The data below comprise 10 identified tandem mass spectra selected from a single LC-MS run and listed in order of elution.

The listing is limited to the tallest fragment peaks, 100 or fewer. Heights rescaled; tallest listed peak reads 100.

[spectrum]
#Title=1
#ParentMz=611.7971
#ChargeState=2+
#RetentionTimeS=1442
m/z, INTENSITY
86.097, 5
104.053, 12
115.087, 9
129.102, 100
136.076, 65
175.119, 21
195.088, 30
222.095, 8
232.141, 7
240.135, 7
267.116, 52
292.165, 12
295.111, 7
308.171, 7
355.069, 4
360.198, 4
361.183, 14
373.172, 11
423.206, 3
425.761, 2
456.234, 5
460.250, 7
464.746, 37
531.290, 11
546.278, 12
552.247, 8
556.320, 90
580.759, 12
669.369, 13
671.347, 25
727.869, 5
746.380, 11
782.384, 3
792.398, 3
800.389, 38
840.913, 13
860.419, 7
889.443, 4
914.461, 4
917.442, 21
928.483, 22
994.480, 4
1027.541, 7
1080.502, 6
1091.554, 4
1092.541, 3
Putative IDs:
* MYKEDPVQGR (almost certain)
What each peak is: {"556.32": "y(5)", "136.08": "Imm-Y", "267.12": "a(2)", "800.39": "y(7)", "464.75": "y(8)++", "671.35": "y(6)", "928.48": "y(8)", "175.12": "y(1)", "104.05": "Imm-M", "546.28": "y(9)++", "292.17": "internal YK", "373.17": "internal KED", "552.25": "b(4)", "295.11": "b(2)", "232.14": "y(2)", "456.23": "y(8)-NH3++", "1091.55": "y(9)", "360.20": "y(3)", "782.38": "y(7)-H2O", "423.21": "b(3)"}

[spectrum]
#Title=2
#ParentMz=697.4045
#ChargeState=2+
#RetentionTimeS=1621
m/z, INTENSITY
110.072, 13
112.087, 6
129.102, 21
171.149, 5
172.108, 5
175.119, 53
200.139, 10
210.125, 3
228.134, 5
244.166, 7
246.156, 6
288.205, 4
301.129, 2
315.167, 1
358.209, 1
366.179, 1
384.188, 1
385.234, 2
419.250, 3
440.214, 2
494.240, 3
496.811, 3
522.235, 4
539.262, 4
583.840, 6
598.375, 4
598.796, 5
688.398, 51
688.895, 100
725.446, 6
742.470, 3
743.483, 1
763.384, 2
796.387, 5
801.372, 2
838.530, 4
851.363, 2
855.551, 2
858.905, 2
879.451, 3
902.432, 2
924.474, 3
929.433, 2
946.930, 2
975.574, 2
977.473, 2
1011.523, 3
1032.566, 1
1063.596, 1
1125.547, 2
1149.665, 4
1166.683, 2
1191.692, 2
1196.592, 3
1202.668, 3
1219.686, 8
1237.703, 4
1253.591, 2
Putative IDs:
* QVSSHIQVLARR (almost certain)
What each peak is: {"688.90": "prec-NH3++", "175.12": "y(1)", "688.40": "prec-H2O++", "110.07": "Imm-H", "200.14": "a(2)", "1219.69": "b(11)", "112.09": "Imm-R-NH3", "725.45": "y(6)-NH3", "583.84": "y(10)++", "228.13": "b(2)", "1149.67": "y(10)-NH3", "522.24": "b(5)-NH3", "838.53": "y(7)-NH3", "539.26": "b(5)", "742.47": "y(6)", "210.13": "b(2)-H2O", "1202.67": "b(11)-NH3", "496.81": "y(8)++", "855.55": "y(7)", "385.23": "y(3)-NH3", "1166.68": "y(10)", "763.38": "b(7)-NH3", "975.57": "y(8)-NH3", "1191.69": "a(11)", "315.17": "b(3)", "384.19": "b(4)-H2O", "1063.60": "b(10)"}

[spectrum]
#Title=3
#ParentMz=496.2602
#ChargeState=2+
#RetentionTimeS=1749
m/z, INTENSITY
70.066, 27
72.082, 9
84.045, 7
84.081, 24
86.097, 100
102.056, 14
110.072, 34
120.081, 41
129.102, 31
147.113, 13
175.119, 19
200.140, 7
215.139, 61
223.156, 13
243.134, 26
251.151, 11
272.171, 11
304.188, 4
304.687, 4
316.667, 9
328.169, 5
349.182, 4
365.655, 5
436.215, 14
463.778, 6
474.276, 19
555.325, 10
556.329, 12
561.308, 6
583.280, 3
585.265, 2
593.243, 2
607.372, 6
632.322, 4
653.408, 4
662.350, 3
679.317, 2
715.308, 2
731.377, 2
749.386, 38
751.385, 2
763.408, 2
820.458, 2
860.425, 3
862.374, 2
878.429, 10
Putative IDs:
* LESTSPMVK (almost certain)
What each peak is: {"86.10": "Imm-L/I", "215.14": "a(2)", "749.39": "y(7)", "129.10": "y(1)-H2O", "70.07": "Imm-P", "243.13": "b(2)", "84.08": "Imm-K-NH3", "474.28": "y(4)", "102.06": "Imm-E", "147.11": "y(1)", "878.43": "y(8)", "72.08": "Imm-V", "84.05": "Imm-E-H2O", "561.31": "y(5)", "328.17": "internal PMV", "662.35": "y(6)", "860.43": "y(8)-H2O", "731.38": "y(7)-H2O"}

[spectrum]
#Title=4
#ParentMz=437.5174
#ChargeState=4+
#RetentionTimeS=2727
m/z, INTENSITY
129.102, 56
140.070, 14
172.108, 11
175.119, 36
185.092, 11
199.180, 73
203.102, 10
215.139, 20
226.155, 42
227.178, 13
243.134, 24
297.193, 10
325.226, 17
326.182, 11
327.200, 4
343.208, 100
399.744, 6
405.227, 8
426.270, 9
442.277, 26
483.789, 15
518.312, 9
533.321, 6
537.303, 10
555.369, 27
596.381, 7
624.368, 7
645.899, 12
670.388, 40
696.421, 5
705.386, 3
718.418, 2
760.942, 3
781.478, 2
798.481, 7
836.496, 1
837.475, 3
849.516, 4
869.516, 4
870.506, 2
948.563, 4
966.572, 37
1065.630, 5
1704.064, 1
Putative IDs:
* LIETPKVPAKDLVPAR (almost certain)
What each peak is: {"343.21": "y(3)", "199.18": "a(2)", "226.16": "internal PK", "670.39": "y(6)", "966.57": "y(9)", "175.12": "y(1)", "442.28": "y(4)", "243.13": "internal IE", "215.14": "internal IE-CO", "483.79": "y(9)++", "227.18": "b(2)", "645.90": "y(12)++", "172.11": "y(3)++", "326.18": "y(3)-NH3", "297.19": "internal PAK", "426.27": "internal TPKV", "798.48": "y(7)", "624.37": "internal PAKDLV", "533.32": "y(10)++", "399.74": "y(7)++", "696.42": "y(13)++", "1065.63": "y(10)", "869.52": "y(8)", "327.20": "internal TPK", "948.56": "y(9)-H2O", "760.94": "y(14)++", "781.48": "b(7)"}

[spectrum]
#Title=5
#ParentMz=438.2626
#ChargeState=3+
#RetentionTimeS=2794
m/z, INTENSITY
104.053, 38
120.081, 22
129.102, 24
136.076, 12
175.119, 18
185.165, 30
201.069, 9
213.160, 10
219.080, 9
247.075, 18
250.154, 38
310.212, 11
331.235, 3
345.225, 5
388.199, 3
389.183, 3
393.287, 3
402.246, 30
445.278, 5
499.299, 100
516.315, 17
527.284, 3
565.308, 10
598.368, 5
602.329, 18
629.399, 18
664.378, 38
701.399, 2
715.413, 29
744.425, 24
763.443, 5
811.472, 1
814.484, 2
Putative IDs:
* NYKPVIVPGLGR (almost certain)
What each peak is: {"499.30": "y(5)", "250.15": "y(5)++", "185.17": "internal VI-CO", "402.25": "y(4)", "715.41": "b(6)", "602.33": "b(5)", "175.12": "y(1)", "136.08": "Imm-Y", "310.21": "internal PVI", "213.16": "internal VI", "345.23": "y(3)", "598.37": "y(6)", "389.18": "b(3)-NH3", "388.20": "b(3)-H2O", "814.48": "b(7)"}
Probably co-isolated: MDIANLAK (2+, m/z 438.24): b(2) 247.08, y(3) 331.24, y(4) 445.28, y(5) 516.32, y(6) 629.40, y(7) 744.43

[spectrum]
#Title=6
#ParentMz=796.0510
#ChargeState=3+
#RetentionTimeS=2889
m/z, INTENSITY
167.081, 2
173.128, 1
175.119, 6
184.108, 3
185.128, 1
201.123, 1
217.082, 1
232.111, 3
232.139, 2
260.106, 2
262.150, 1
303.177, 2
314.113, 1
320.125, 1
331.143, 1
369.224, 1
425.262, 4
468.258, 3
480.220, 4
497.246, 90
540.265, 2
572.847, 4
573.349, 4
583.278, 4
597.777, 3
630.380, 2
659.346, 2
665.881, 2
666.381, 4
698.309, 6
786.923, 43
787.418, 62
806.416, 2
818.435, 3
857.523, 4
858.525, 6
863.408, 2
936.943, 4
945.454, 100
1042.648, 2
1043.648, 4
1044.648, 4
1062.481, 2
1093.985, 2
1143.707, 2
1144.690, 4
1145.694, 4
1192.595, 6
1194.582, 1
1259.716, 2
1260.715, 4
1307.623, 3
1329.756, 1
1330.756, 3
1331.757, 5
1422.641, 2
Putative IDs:
* RGAPDPRVDDDSLGEFPVSNSR (highly likely)
What each peak is: {"945.45": "y(17)++", "497.25": "b(5)", "698.31": "internal PRVDDD", "1192.60": "y(11)", "175.12": "y(1)", "936.94": "y(17)-NH3++", "480.22": "b(5)-NH3", "1307.62": "y(12)", "597.78": "b(11)++", "468.26": "internal DPRV", "659.35": "y(6)", "806.42": "y(7)", "1422.64": "y(13)", "540.27": "b(10)++", "201.12": "internal SL", "173.13": "internal SL-CO", "262.15": "y(2)"}

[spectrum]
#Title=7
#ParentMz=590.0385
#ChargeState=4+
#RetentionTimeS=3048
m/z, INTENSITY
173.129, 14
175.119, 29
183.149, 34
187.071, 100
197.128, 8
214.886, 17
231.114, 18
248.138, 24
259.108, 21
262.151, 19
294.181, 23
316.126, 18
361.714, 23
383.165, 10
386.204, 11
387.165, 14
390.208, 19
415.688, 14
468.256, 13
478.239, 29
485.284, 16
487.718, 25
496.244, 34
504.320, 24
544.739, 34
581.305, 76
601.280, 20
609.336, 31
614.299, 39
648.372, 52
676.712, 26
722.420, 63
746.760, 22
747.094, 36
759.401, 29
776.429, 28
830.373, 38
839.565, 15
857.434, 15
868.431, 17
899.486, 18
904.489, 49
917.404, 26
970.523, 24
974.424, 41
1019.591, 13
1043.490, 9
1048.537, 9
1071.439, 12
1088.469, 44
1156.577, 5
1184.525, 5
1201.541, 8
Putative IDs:
* DAAGDGIKVESLLNGSSESHQSR (almost certain)
What each peak is: {"187.07": "b(2)", "1088.47": "y(10)", "974.42": "y(9)", "614.30": "y(5)", "830.37": "y(7)", "544.74": "y(10)++", "175.12": "y(1)", "917.40": "y(8)", "487.72": "y(9)++", "601.28": "y(11)++", "262.15": "y(2)", "390.21": "y(3)", "415.69": "y(7)++", "1071.44": "y(10)-NH3", "1043.49": "b(11)", "1201.54": "y(11)", "1184.53": "y(11)-NH3", "1156.58": "b(12)"}

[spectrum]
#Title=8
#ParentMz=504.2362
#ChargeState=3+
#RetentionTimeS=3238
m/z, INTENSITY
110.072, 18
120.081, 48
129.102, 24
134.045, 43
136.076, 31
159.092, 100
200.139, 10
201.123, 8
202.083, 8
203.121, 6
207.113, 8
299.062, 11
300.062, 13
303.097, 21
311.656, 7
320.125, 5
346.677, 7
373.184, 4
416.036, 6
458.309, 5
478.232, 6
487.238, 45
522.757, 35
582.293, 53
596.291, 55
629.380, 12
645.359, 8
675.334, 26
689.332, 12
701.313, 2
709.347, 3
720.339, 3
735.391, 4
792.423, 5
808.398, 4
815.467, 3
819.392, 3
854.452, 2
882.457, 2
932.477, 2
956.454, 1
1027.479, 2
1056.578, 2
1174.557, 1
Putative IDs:
* ESRESRLDAFWD (highly likely)
What each peak is: {"159.09": "Imm-W", "596.29": "b(10)++", "120.08": "Imm-F", "487.24": "b(8)++", "134.05": "y(1)", "522.76": "b(9)++", "689.33": "b(11)++", "478.23": "b(8)-H2O++", "320.13": "y(2)", "373.18": "b(3)", "1027.48": "b(9)-NH3", "1174.56": "b(10)-NH3"}

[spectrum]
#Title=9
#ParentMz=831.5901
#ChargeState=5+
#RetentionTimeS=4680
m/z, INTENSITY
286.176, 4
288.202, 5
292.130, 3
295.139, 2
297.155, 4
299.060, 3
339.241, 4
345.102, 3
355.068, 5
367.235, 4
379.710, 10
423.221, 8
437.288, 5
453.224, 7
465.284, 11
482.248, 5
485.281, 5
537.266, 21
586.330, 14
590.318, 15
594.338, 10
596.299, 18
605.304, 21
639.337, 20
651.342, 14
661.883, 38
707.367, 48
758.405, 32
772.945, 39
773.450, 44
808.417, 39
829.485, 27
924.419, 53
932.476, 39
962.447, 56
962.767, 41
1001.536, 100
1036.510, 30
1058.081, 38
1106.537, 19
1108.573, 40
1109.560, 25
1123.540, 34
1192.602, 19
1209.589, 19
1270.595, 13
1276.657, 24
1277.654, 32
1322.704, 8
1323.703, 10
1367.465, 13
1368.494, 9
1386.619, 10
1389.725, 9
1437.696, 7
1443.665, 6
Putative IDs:
* WCDKSDEDDWSKPLPPSERLEQELFSGGNTGINFEK (highly likely)
What each peak is: {"962.45": "y(9)-NH3", "924.42": "b(23)+++", "707.37": "y(6)", "808.42": "y(7)", "1123.54": "y(11)", "1036.51": "y(10)", "537.27": "y(4)", "1367.47": "b(11)", "1270.60": "y(12)", "423.22": "y(3)", "453.22": "y(8)-NH3++", "339.24": "internal KPL", "292.13": "internal FSG"}

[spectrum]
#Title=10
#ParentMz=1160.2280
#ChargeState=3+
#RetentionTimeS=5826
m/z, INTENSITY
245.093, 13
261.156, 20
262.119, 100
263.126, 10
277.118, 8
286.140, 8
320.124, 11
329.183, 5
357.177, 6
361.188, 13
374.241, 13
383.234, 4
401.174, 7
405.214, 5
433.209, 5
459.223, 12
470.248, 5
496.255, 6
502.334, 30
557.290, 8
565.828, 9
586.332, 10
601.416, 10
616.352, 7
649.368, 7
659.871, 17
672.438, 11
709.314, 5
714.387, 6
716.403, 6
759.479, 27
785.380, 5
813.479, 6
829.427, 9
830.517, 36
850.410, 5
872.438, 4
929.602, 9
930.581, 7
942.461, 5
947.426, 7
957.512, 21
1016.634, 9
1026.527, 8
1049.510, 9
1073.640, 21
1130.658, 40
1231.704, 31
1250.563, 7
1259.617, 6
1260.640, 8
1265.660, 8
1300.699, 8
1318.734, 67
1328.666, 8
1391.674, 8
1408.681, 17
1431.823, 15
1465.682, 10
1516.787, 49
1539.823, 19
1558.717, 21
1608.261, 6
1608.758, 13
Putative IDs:
* FNVGEDCPVFDGLFEFCQLSTGGSVASAVKLNK (highly likely)
What each peak is: {"262.12": "b(2)", "1318.73": "y(14)", "1130.66": "y(12)", "830.52": "y(8)", "1231.70": "y(13)", "502.33": "y(4)", "759.48": "y(7)", "1073.64": "y(11)", "261.16": "y(2)", "659.87": "y(14)++", "1431.82": "y(15)", "361.19": "b(3)", "245.09": "b(2)-NH3", "374.24": "y(3)", "459.22": "internal PVFD", "320.12": "internal FDG", "672.44": "y(6)", "565.83": "y(12)++", "286.14": "internal VGE", "1300.70": "y(14)-H2O", "277.12": "internal FE", "616.35": "y(13)++", "1259.62": "y(24)++", "716.40": "y(15)++", "813.48": "y(8)-NH3", "433.21": "internal FDGL", "329.18": "internal QLS"}

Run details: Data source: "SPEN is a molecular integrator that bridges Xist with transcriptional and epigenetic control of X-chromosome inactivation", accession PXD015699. Sample source (organism): Mus musculus. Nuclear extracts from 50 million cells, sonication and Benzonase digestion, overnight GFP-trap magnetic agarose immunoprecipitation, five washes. Conditions of this sample: material: nuclear extract; extract: GFP-trap immunoprecipitate. The digest was prepared with trypsin. The spectra come from Q Exactive HF-X, and fragmentation was by HCD.